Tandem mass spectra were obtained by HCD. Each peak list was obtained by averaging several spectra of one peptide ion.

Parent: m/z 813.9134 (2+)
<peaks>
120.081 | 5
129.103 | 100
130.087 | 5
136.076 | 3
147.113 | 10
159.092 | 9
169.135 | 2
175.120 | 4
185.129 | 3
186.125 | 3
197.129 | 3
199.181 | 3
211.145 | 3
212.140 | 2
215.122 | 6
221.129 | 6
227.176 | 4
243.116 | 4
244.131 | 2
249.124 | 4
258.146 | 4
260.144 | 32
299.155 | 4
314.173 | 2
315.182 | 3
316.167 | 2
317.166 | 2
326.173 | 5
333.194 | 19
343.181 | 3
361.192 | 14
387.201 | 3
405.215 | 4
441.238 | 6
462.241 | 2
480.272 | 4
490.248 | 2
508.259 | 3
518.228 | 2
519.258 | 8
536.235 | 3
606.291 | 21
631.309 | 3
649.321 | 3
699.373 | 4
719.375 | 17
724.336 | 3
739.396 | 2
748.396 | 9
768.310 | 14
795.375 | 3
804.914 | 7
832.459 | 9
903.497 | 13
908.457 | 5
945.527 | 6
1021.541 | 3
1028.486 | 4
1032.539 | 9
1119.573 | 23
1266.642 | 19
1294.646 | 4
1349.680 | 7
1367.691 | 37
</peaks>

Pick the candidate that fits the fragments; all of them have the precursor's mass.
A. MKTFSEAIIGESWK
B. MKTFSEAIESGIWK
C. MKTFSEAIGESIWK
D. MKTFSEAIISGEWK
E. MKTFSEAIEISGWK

Choice D (MKTFSEAIISGEWK).

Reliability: confident, 99%
Labelled peaks:
  129.103 y1-H2O+
  1367.691 y12+
  260.144 b2+
  1119.573 y10+
  606.291 y5+
  1266.642 y11+
  333.194 y2+
  719.375 y6+
  361.192 b3+
  903.497 y8+
  147.113 y1+
  1032.539 y9+
  832.459 y7+
  748.396 y13++
  159.092 W immonium
  519.258 y4+
  1349.680 y12-H2O+
  804.914 p-H2O++
  221.129 internal TF-CO
  120.081 F immonium
  130.087 y1-NH3+
  908.457 b8+
  480.272 a4+
  258.146 internal ISG
  227.176 internal II
  249.124 internal TF
  1294.646 b12+
  243.116 b2-NH3+
  508.259 b4+
  343.181 b3-H2O+
  795.375 b7+
  199.181 internal II-CO
  1021.541 b9+
  315.182 y2-H2O+
  724.336 b6+
  185.129 internal AI
  314.173 internal EAI
  462.241 y3+
  490.248 b4-H2O+
  739.396 y13-H2O++
  316.167 y2-NH3+